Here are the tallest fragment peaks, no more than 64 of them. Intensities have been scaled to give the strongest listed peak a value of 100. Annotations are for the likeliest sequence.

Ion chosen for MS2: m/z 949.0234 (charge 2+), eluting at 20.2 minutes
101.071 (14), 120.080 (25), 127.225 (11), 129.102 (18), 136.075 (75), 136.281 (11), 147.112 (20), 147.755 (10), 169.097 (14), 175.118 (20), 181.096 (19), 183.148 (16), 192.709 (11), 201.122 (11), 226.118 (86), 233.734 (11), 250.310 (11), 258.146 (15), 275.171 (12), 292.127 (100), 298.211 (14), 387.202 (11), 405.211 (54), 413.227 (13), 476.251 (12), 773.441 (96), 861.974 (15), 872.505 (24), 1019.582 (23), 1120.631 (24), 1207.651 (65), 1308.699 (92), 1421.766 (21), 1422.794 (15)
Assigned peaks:
175.118: y1 +R
773.441: y7
872.505: y8 +V
1019.582: y9 +F
1120.631: y10 +T
1207.651: y11 +S
1308.699: y12 +T
1421.766: y13 +L
292.127: b2 +YQ
405.211: b3 +L
476.251: b4 +A
387.202: b3-H2O
298.211: int LAL
101.071: Imm-Q
120.080: Imm-F
136.075: Imm-Y
Top hit: YQLALTSTFVPTTLVSR [99%]
Mods: none
Molecular formula: C87H141N21O26
Precursor mass error: -1.8 ppm
Intensity explained: 68%
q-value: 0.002
Source protein: Lysosome membrane protein 2-B (lmpB, Q9BKJ9)
Residues: 297-313
Protein's organism: Dictyostelium discoideum
Observed mass: 1896.032 Da
Residues whose order the peaks leave open: Y1-Q2, P11-S16

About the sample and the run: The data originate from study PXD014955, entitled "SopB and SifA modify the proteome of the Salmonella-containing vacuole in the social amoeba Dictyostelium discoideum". The study's record names Dictyostelium discoideum and Salmonella enterica subsp. enterica serovar Typhimurium str. 14028S. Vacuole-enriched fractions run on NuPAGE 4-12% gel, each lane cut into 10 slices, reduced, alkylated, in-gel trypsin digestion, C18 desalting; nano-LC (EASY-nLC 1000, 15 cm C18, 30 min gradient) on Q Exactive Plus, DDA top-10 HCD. Experimental condition: fraction: gel slice 5. The digestion used trypsin. These are HCD spectra.